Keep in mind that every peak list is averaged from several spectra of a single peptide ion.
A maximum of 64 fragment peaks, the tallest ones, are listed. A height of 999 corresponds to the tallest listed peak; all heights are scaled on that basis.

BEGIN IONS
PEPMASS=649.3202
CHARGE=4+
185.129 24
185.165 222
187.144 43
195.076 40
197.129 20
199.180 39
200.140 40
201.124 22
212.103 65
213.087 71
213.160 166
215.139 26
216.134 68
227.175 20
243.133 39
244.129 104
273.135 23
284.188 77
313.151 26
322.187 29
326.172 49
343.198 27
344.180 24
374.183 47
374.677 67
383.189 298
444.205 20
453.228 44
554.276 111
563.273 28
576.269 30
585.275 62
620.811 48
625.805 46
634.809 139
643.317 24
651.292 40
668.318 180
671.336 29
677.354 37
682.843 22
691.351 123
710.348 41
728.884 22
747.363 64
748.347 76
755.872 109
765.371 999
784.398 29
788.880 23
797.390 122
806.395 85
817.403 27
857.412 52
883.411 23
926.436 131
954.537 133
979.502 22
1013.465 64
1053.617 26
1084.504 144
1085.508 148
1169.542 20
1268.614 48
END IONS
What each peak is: y2 at 322.19 | y3 at 453.23 | y4 at 554.28 | y5 at 668.32 | y6 at 765.37 | y6^2+ at 383.19 | y8 at 979.50 | y20^4+ at 585.28 | y5-NH3 at 651.29 | y6-H2O at 747.36 | y6-NH3 at 748.35 | y6-H2O^2+ at 374.18 | y6-NH3^2+ at 374.68 | b6-H2O at 710.35 | internal-VL-CO at 185.17 | internal-TL-CO at 187.14 | internal-TL-H2O at 197.13 | internal-TV at 201.12 | internal-PN at 212.10 | internal-VL at 213.16 | internal-TL at 215.14 | internal-IE at 243.13 | internal-PNT at 313.15 | internal-LET-H2O at 326.17 | internal-LET at 344.18
Match: [Carbamidomethyl]-AKEDNIEMQGTVLETLPNTMFR (very low); alternatively AKEDNIEM[Carbamidomethyl]QGTVLETLPNTMFR (very low); alternatively AKEDNIE[Carbamidomethyl]MQGTVLETLPNTMFR (very low)
These differ only in where the modification sits.
Protein match: Translation initiation factor IF-1 (infA, P69222) | Position in protein: 2-23 | Taxon: Escherichia coli

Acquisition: Biological source: Escherichia coli. Tandem mass spectra were obtained by HCD.